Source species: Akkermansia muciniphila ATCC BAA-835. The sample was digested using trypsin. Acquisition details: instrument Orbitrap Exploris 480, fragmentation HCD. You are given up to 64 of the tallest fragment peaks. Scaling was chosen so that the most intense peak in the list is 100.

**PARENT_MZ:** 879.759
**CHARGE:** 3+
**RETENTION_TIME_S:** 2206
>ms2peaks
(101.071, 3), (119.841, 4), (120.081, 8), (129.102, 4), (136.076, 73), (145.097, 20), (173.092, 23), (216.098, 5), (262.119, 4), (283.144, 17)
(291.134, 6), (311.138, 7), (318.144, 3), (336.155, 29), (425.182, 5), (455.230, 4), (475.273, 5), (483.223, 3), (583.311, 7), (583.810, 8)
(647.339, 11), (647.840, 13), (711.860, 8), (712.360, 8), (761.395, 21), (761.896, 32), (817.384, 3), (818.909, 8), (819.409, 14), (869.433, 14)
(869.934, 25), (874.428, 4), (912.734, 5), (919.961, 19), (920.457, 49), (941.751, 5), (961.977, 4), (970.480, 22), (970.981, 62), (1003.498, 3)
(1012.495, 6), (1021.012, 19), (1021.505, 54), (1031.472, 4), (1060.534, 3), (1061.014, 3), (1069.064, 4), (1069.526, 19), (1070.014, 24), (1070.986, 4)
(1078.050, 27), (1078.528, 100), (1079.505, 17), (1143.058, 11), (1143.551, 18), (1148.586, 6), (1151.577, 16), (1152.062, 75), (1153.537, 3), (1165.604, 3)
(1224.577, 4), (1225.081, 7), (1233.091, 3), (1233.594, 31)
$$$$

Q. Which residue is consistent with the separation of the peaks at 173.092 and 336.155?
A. Gap of 163.063 observed, consistent with residue mass 163.063 for tyrosine (Y).

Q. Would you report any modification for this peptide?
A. The answer is no.

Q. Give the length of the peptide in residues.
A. 24 residues.

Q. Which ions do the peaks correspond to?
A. 475.273 -> y4+ | 1165.604 -> y10+ | 583.311 -> y10++ | 647.339 -> y12++ +GA | 711.860 -> y13++ +E | 761.395 -> y14++ +V | 818.909 -> y15++ +D | 869.433 -> y16++ +T | 919.961 -> y17++ +T | 970.480 -> y18++ +T | 1021.012 -> y19++ +T | 1233.091 -> y22++ +YFN | 173.092 -> b2+ +TA | 336.155 -> b3+ +Y | 483.223 -> b4+ +F | 1148.586 -> y10-NH3+ | 1012.495 -> y19-NH3++ | 1224.577 -> y22-NH3++ | 318.144 -> b3-H2O+ | 145.097 -> a2+ | 455.230 -> a4+ | 425.182 -> internal-YFN | 120.081 -> immonium F | 136.076 -> immonium Y | 583.810 -> y10++ iso1 | 647.840 -> y12++ iso1 | 712.360 -> y13++ iso1 | 761.896 -> y14++ iso1 | 819.409 -> y15++ iso1 | 869.934 -> y16++ iso1 | 1225.081 -> y22-NH3++ iso1

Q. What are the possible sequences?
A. TAYFNTTTTDVEGAPGLFFESRGR, 0.99

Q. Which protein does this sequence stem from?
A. Prepilin-type N-terminal cleavage/methylation domain-containing protein (Amuc_0745, B2UQ46), residues 122 to 145.

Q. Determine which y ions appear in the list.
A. y4, y10, y12, y13, y14, y15, y16, y17, y18, y19 and y22.